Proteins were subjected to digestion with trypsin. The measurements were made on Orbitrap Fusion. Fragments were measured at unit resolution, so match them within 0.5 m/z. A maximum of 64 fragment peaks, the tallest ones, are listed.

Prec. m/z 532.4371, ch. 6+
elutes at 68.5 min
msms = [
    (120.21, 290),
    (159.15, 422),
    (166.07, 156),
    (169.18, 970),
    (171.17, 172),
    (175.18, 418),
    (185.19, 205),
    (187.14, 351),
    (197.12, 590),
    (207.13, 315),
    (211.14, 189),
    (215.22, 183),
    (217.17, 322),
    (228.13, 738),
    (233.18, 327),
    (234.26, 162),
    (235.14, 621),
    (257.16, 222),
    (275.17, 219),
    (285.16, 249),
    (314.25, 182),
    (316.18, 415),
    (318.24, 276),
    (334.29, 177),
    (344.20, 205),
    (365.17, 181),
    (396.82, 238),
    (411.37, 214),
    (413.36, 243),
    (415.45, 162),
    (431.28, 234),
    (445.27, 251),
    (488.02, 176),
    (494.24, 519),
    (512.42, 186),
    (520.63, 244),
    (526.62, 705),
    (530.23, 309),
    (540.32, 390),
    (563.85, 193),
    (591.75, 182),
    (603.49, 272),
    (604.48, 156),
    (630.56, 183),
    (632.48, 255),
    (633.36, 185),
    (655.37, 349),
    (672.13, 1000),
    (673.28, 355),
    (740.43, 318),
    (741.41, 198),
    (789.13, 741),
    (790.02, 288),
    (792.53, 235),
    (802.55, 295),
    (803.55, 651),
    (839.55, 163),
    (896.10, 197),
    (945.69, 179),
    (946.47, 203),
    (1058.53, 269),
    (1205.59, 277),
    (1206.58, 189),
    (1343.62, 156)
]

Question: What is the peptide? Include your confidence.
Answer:
1. VQLDTDVPVFSVVLTPHHFHEHDEHVR 99%

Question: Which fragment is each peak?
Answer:
m/z 120.21: imm. F
m/z 171.17: b3^2
m/z 175.18: y1
m/z 211.14: b2-NH3
m/z 228.13: b2
m/z 257.16: y2-NH3
m/z 396.82: y6^2
m/z 411.37: y3
m/z 540.32: y4
m/z 603.49: y9^2
m/z 655.37: y5
m/z 672.13: y10^2
m/z 740.43: y11^2
m/z 789.13: y12^2
m/z 792.53: y6
m/z 839.55: y13^2
m/z 896.10: y14^2
m/z 945.69: y15^2
m/z 1058.53: y8
m/z 1205.59: y9
m/z 1206.58: y9 13C

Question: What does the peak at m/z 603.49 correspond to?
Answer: The m/z 603.49 peak is y9^2, meaning the last 9 residues (FHEHDEHVR), charge 2+.